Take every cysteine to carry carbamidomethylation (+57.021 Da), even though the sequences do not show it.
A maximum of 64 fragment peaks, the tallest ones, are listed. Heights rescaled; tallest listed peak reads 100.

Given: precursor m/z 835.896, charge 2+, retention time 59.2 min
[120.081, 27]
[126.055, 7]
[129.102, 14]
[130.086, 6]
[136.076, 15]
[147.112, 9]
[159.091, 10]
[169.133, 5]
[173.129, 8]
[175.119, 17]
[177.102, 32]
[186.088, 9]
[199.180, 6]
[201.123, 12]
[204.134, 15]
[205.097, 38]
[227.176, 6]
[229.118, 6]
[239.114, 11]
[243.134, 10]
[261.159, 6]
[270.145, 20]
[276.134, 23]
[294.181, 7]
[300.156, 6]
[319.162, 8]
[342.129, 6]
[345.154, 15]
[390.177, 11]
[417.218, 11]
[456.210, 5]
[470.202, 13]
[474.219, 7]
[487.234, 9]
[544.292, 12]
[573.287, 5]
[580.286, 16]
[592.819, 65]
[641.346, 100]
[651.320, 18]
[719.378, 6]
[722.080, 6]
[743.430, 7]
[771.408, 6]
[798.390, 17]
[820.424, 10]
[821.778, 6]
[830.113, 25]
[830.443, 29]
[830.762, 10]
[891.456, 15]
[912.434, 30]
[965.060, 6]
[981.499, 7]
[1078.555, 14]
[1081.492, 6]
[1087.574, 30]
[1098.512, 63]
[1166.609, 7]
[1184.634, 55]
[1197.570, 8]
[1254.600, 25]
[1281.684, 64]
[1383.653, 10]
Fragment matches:
| m/z | ion |
|---|---|
| 175.119 | y1 +R |
| 417.218 | y3 +QN |
| 580.286 | y4 +Y |
| 651.320 | y5 +A |
| 798.390 | y6 +F |
| 912.434 | y7 +N |
| 1098.512 | y8 +W |
| 1197.570 | y9 +V |
| 1383.653 | y11 +EG |
| 474.219 | b5 |
| 573.287 | b6 +V |
| 1081.492 | y8-NH3 |
| 270.145 | b3-H2O |
| 456.210 | b5-H2O |
| 300.156 | int. LEG |
| 120.081 | F immonium |
| 136.076 | Y immonium |
| 159.091 | W immonium |
Rank 1: SSLEGVWNFAYQNR - strong
Backbone bonds with an ion: 9 of 13
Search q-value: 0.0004
Source protein: Uncharacterized protein (PSYICH_LOCUS409, A0A9P0CEU0)
Residues: 138-151
Organism: Psylliodes chrysocephalus
Measured neutral mass: 1669.777 Da

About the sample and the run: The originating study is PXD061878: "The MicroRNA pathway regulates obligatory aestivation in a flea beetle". The sample was obtained from Psylliodes chrysocephalus. Recorded for this sample: material: whole body, adult females (pool of 4). Cleaved with trypsin. Which instrument and fragmentation? Q Exactive and HCD.